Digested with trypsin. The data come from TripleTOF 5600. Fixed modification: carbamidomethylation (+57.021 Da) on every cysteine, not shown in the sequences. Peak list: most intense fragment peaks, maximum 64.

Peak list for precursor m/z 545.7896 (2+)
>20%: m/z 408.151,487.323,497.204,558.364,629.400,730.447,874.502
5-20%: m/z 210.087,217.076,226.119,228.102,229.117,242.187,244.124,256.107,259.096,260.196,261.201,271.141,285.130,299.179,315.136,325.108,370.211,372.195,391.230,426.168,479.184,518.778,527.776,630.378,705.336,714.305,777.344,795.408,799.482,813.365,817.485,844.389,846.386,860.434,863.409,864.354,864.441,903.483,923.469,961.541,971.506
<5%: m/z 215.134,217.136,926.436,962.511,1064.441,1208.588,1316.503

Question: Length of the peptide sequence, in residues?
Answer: It has 11 residues.

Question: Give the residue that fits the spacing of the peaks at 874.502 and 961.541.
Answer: A residue mass of 87.032, that of serine (S), matches the observed gap of 87.039.

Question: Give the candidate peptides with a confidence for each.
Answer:
1) ESGSTAAQVLK: 99%

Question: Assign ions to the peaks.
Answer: [(260.196, "y2"), (487.323, "y4"), (558.364, "y5"), (629.400, "y6"), (730.447, "y7"), (817.485, "y8"), (874.502, "y9"), (961.541, "y10"), (242.187, "y2-H2O"), (799.482, "y8-H2O"), (714.305, "b8-H2O"), (813.365, "b9-H2O"), (271.141, "int(AAQ)"), (370.211, "int(AAQV)")]

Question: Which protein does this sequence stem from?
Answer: Solute carrier family 25 member 3 (GSONMT00071260001, A0A060WIS0), residues 375 to 385; number of other genes with the same peptide: 1.